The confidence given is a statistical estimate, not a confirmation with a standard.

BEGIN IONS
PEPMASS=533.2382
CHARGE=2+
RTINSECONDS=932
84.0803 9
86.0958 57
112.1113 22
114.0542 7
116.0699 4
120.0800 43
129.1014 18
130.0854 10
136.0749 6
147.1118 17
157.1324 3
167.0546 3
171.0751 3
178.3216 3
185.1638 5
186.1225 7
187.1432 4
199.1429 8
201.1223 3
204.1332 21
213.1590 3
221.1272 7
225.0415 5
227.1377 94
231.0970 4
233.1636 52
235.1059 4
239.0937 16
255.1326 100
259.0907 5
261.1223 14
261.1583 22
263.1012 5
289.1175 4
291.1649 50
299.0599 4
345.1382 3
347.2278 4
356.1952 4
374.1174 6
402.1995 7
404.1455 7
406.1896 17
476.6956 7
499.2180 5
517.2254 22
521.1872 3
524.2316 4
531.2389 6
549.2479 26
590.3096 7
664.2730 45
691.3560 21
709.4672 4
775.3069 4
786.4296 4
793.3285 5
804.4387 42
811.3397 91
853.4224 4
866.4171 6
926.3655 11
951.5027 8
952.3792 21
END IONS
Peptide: unidentified
Neutral mass: 1064.462 Da

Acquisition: Enzyme used for proteolysis: trypsin. MS/MS acquired on Orbitrap Fusion Lumos.